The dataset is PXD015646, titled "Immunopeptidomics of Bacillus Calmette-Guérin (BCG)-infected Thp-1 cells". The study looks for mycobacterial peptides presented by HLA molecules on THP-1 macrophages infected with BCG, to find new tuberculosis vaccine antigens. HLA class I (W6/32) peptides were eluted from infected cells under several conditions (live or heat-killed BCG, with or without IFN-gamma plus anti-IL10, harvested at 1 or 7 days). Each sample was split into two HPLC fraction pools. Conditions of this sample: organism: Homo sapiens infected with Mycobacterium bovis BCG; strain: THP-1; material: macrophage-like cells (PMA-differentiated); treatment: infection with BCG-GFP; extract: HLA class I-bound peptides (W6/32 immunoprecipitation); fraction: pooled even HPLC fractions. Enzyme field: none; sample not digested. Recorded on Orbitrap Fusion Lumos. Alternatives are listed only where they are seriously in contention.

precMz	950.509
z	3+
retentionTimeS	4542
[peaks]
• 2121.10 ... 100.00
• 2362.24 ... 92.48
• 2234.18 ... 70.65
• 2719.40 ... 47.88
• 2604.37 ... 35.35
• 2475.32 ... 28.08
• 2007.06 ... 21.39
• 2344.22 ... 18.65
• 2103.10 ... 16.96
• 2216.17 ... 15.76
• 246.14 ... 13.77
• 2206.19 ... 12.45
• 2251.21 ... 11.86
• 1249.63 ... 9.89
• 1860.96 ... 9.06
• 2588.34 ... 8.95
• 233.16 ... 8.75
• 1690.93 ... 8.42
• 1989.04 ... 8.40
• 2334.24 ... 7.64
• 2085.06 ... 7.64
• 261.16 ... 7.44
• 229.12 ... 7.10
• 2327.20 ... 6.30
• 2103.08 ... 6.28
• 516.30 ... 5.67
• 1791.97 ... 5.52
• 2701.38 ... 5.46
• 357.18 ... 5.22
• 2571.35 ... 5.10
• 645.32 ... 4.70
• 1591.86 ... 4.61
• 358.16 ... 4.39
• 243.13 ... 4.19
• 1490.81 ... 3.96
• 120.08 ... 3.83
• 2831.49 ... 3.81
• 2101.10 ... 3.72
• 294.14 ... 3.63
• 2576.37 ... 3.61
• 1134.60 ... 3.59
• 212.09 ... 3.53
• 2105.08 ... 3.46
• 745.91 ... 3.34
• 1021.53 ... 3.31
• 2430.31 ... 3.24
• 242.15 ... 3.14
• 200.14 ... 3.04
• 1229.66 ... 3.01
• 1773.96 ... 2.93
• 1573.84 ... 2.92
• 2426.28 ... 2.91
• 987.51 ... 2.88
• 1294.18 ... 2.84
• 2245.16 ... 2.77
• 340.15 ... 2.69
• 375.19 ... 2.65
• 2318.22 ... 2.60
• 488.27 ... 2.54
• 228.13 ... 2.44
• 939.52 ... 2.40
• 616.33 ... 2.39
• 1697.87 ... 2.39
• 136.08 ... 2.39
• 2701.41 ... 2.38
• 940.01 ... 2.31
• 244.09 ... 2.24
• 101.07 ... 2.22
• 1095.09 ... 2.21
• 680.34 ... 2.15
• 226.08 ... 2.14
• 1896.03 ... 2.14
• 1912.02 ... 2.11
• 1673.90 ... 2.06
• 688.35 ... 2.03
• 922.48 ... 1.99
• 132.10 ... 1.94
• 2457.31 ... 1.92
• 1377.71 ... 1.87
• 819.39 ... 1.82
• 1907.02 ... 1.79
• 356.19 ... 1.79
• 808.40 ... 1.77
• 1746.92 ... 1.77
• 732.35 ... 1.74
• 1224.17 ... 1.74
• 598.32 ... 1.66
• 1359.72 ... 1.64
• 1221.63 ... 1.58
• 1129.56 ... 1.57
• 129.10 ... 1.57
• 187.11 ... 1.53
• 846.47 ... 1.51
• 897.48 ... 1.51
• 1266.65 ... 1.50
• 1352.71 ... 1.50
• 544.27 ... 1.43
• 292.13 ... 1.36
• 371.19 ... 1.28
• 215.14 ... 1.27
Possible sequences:
1. FLYQQQGRLDKLTVTSQNLQLENL (99%)
Modified residues: none
Formula: C126H205N35O40
Monoisotopic mass: 2848.5083 Da
Intensity explained: 77%
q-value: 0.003
From protein: HLA class II histocompatibility antigen gamma chain (CD74, P04233)
Neutral mass: 2848.505 Da
Peak annotations: 132.10 is y1; 246.14 is y2; 375.19 is y3; 488.27 is y4; 616.33 is y5; 1359.72 is y12; 2426.28 is y21; 261.16 is b2; 680.34 is b5; 808.40 is b6; 1021.53 is b8; 1134.60 is b9; 1249.63 is b10; 1377.71 is b11; 1490.81 is b12; 745.91 is b12^2; 1591.86 is b13; 1690.93 is b14; 1791.97 is b15; 940.01 is b16^2; 2007.06 is b17; 2121.10 is b18; 2234.18 is b19; 2362.24 is b20; 2475.32 is b21; 2604.37 is b22; 228.13 is y2-H2O; 229.12 is y2-NH3; 357.18 is y3-H2O; 358.16 is y3-NH3; 598.32 is y5-H2O; 2571.35 is y22-H2O; 1573.84 is b13-H2O; 1673.90 is b14-NH3; 1773.96 is b15-H2O; 1989.04 is b17-H2O; 2103.10 is b18-H2O; 2216.17 is b19-H2O; 2344.22 is b20-H2O; 2457.31 is b21-H2O; 1229.66 is b21-NH3^2; 1294.18 is b22-NH3^2; 2701.38 is b23-NH3; 233.16 is a2; 1221.63 is a10; 2206.19 is a19; 2334.24 is a20; 2576.37 is a22; 215.14 is int LT; 226.08 is int EN-H2O; 242.15 is int LQ; 243.13 is int LE; 244.09 is int EN; 292.13 is int YQ; 356.19 is int QNL; 371.19 is int QLE; 101.07 is immonium Q; 120.08 is immonium F; 136.08 is immonium Y